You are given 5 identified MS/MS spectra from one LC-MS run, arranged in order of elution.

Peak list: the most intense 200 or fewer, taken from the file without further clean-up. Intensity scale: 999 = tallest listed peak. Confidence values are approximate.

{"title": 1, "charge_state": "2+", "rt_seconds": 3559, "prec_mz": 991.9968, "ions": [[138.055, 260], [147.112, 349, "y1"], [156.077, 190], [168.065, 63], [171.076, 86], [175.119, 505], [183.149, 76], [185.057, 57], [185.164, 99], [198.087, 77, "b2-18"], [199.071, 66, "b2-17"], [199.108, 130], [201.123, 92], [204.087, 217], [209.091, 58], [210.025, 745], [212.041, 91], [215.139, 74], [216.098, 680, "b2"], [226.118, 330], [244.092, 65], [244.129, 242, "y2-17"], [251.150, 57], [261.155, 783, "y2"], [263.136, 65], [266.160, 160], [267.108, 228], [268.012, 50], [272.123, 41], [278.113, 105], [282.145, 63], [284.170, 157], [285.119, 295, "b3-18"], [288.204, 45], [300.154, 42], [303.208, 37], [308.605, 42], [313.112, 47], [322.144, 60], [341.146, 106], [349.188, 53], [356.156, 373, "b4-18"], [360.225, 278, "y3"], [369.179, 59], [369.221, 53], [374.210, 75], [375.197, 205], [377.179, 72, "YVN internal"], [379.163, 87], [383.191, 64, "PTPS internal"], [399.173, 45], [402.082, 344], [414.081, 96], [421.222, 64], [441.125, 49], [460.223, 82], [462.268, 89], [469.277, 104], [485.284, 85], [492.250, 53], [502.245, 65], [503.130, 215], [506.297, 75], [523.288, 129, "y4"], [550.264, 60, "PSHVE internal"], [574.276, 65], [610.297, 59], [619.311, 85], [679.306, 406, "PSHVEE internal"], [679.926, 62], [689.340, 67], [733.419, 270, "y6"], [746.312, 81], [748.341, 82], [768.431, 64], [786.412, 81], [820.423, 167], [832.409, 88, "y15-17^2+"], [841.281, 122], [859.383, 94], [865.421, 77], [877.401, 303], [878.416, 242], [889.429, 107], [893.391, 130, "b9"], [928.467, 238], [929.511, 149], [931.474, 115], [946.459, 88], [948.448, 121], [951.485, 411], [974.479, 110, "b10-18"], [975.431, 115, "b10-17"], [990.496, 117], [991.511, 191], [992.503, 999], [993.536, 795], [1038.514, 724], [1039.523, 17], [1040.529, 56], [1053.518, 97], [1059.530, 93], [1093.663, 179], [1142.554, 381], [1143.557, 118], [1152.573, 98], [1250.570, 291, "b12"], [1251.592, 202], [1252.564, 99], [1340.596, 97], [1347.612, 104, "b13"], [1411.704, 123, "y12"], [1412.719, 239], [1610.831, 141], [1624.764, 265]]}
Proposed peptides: {"NTSAPTPSHVEEPIYVNK": "90%"}
Error: +2.3 ppm; Share of listed intensity explained: 27%; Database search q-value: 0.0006

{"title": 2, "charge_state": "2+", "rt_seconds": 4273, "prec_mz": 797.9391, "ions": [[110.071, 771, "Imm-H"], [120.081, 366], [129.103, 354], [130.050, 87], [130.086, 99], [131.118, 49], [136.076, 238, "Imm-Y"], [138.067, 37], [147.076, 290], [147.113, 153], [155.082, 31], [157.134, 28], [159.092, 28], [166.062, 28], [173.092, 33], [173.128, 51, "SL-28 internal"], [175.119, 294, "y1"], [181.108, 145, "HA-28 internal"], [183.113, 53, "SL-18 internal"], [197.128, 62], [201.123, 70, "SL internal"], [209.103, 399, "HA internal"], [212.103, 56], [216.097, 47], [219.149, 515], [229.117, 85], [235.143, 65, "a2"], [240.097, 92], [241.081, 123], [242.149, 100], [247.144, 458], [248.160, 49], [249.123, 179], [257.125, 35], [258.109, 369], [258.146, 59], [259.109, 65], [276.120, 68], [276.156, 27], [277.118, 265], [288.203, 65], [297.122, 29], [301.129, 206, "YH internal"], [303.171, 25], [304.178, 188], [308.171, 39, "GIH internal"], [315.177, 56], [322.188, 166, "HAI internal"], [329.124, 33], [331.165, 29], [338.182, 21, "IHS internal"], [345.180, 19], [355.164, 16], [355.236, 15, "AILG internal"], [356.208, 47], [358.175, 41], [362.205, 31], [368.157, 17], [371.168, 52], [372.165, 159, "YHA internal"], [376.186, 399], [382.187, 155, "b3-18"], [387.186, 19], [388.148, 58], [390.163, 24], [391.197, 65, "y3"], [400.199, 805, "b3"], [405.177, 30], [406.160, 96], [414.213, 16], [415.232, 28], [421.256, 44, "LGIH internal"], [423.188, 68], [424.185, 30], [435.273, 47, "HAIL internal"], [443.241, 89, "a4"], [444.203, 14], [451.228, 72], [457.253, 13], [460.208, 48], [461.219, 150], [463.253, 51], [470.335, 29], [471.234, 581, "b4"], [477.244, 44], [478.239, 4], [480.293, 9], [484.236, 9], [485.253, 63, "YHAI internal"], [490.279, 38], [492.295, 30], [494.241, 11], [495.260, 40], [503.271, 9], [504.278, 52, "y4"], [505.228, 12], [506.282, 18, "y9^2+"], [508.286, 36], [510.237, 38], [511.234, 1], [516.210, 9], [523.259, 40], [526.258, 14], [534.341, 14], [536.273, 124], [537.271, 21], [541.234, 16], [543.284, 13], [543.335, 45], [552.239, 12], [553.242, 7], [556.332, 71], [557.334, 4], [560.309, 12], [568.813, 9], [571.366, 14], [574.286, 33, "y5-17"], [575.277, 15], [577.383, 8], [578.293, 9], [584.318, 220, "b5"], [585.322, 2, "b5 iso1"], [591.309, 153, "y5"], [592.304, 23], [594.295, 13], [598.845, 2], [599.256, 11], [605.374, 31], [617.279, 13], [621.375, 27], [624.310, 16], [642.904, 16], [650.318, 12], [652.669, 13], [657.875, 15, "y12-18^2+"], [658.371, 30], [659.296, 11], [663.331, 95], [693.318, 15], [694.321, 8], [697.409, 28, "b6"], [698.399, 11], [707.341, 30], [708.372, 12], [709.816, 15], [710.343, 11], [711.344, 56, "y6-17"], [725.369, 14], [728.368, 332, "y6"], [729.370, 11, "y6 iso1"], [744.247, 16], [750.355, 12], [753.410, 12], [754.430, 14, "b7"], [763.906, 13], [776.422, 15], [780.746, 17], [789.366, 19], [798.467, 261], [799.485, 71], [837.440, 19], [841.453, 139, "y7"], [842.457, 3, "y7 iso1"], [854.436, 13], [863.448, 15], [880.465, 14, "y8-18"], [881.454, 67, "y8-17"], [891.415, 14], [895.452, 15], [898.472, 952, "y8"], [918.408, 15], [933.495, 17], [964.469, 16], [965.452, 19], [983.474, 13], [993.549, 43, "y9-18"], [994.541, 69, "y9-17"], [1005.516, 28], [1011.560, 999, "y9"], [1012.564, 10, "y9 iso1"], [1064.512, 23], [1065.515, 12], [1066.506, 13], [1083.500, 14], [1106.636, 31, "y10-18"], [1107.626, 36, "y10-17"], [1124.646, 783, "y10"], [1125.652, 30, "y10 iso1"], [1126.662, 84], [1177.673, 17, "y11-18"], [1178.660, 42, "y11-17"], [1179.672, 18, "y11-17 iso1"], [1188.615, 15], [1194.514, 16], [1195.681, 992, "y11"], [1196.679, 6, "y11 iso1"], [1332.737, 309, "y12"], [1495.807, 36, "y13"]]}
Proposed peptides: {"VYHAILGIHSLSER": "99%"}
Error: +0.6 ppm; Share of listed intensity explained: 56%; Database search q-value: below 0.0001

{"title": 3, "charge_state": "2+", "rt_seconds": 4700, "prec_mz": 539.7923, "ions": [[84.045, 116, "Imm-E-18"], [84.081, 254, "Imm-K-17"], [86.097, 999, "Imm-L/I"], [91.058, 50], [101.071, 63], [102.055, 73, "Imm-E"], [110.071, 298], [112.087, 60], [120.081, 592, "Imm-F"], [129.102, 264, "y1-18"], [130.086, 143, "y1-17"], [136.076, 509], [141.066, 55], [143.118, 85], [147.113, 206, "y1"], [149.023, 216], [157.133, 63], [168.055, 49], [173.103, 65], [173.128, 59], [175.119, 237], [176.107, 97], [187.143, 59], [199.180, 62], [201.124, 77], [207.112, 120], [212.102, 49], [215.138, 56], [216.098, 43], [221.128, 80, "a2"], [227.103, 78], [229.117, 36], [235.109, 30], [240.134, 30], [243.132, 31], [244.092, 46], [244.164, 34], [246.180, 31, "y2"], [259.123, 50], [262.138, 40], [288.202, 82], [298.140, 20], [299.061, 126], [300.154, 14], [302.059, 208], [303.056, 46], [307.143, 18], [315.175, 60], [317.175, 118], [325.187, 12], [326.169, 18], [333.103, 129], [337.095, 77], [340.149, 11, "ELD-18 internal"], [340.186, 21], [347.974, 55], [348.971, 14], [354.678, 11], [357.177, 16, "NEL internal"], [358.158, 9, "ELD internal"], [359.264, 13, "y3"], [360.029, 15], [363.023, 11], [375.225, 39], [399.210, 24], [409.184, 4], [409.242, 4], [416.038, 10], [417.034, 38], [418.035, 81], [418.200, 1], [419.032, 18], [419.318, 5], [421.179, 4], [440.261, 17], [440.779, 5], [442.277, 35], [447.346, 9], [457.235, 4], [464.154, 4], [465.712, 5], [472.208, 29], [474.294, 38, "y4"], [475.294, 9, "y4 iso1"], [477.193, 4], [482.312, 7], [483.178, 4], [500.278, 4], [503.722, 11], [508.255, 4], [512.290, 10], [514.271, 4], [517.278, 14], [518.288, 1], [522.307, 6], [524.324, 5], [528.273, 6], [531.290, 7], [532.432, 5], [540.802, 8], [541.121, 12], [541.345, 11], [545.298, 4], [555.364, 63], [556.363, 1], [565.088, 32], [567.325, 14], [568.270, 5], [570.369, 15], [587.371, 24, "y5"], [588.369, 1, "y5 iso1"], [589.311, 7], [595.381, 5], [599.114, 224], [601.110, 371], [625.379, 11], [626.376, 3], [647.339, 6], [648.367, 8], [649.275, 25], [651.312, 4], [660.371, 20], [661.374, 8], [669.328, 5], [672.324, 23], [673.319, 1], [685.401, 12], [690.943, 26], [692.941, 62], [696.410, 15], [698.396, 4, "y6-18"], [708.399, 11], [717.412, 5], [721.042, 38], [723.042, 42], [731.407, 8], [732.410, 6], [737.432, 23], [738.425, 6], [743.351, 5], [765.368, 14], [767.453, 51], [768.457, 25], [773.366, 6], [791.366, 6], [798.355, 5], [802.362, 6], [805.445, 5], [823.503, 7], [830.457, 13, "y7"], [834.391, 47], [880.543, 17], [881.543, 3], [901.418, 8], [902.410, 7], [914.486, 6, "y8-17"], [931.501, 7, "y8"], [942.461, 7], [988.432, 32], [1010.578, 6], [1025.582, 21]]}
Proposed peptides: {"FTNELDIVK": "99%"}
Error: -0.5 ppm; Share of listed intensity explained: 34%; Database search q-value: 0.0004

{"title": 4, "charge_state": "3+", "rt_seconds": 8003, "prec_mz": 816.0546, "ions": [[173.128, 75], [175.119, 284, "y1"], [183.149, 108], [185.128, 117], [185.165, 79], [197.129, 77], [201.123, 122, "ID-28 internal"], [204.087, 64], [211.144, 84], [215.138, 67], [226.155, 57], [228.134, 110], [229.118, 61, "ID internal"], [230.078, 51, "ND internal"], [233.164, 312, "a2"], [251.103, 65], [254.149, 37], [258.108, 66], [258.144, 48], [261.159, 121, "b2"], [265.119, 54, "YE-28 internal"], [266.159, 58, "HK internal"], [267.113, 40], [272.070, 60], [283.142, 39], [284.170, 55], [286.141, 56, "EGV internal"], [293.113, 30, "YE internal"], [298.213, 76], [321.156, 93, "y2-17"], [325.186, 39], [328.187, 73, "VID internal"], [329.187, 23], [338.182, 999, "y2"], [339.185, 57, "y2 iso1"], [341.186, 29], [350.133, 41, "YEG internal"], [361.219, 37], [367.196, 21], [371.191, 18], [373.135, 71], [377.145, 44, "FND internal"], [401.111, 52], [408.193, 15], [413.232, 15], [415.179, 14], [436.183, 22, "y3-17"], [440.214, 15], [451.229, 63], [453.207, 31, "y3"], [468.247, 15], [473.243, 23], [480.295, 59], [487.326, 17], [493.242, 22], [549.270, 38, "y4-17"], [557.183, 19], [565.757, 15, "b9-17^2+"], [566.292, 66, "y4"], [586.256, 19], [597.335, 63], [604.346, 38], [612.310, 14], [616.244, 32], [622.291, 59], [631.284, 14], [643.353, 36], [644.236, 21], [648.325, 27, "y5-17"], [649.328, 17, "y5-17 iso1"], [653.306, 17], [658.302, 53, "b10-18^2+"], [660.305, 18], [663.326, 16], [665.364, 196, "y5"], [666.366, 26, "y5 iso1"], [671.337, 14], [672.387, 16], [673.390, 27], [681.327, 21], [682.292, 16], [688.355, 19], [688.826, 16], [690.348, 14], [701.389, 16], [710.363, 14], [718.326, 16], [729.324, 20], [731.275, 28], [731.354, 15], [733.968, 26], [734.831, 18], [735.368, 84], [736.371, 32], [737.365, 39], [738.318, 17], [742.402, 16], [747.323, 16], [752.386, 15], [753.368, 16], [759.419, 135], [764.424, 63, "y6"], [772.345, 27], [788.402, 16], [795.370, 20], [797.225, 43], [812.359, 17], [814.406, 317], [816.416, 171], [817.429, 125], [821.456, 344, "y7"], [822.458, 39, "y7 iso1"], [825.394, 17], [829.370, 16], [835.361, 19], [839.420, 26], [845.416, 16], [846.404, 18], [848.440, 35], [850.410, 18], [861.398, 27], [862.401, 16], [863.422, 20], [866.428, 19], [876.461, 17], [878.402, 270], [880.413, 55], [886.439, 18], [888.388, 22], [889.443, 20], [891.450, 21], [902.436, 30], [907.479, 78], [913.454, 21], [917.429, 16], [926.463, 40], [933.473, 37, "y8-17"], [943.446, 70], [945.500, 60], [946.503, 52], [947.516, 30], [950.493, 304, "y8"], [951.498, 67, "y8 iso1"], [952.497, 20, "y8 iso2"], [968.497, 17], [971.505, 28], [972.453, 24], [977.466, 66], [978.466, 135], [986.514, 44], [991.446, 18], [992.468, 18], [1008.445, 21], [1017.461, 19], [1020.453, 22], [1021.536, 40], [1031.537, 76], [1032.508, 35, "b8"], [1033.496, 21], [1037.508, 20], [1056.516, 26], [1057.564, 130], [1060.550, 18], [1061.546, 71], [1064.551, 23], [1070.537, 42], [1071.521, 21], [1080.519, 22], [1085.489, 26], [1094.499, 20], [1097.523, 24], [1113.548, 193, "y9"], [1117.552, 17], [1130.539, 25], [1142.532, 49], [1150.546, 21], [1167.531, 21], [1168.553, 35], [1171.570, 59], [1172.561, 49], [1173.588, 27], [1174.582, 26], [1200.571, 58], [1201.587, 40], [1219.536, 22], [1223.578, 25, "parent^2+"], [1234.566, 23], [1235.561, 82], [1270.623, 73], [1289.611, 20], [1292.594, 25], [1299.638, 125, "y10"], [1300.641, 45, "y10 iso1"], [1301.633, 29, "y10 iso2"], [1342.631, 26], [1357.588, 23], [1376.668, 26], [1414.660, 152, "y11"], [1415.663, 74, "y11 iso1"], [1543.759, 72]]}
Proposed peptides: {"LFNDYNHKDWYEGVVIDYR": "99%"}
Error: +1.2 ppm; Share of listed intensity explained: 41%; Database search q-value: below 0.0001

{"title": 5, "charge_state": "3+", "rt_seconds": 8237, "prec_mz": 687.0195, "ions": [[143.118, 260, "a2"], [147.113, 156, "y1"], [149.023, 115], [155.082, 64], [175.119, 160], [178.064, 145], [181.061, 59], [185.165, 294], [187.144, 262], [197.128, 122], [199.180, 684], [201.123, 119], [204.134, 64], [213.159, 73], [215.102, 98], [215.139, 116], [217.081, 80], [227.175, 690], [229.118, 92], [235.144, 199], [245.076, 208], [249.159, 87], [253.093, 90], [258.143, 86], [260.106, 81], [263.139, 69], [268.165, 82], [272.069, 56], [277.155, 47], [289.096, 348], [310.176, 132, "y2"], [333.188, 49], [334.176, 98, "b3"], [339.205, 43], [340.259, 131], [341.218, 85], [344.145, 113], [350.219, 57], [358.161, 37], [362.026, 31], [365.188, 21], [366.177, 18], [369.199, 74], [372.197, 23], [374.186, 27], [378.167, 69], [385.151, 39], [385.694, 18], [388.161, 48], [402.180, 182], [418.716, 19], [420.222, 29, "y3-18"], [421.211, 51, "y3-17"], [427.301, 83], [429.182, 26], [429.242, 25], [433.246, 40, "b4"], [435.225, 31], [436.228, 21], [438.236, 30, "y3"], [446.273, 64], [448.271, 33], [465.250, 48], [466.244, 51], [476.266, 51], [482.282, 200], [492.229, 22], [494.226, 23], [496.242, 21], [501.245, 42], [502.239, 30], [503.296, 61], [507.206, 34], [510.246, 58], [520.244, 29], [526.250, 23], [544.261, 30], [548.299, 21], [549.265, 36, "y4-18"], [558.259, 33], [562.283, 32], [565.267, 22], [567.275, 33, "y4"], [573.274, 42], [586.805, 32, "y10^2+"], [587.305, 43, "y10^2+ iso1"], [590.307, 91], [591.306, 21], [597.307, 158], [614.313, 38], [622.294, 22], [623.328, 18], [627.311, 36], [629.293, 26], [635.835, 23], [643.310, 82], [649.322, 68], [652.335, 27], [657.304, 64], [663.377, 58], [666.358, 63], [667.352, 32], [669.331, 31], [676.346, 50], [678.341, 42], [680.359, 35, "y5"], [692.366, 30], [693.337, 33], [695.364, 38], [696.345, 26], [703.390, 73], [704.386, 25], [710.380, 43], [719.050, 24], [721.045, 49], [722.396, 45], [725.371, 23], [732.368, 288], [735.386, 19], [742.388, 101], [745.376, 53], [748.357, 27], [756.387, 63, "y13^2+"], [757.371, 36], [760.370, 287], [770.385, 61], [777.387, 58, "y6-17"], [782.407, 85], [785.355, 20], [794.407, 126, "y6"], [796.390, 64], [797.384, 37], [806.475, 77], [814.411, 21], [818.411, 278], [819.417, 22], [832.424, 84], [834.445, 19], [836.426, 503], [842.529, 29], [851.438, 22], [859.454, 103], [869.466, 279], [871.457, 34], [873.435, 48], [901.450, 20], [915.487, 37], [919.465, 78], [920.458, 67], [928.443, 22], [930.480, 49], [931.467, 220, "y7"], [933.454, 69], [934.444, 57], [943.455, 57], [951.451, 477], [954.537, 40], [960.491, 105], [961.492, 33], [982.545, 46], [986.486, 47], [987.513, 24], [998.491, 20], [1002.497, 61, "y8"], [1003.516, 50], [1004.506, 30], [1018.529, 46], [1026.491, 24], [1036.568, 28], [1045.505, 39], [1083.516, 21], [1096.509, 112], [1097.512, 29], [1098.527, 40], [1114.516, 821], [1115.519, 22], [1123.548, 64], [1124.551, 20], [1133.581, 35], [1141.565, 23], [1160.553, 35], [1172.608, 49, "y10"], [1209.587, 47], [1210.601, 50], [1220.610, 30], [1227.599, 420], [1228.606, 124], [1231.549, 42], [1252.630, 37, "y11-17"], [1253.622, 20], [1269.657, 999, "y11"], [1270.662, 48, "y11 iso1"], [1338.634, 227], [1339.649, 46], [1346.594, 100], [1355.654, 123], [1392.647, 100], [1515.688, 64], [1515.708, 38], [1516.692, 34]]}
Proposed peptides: {"GIYVDEIPGLAHNIEQYK": "99%"}
Error: -2.7 ppm; Share of listed intensity explained: 15%; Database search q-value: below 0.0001

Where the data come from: Sample from Schistosoma mansoni. Sample details: material: male head; time: adult, 45 days after mouse infection; sex: male. Proteolytic enzyme: trypsin.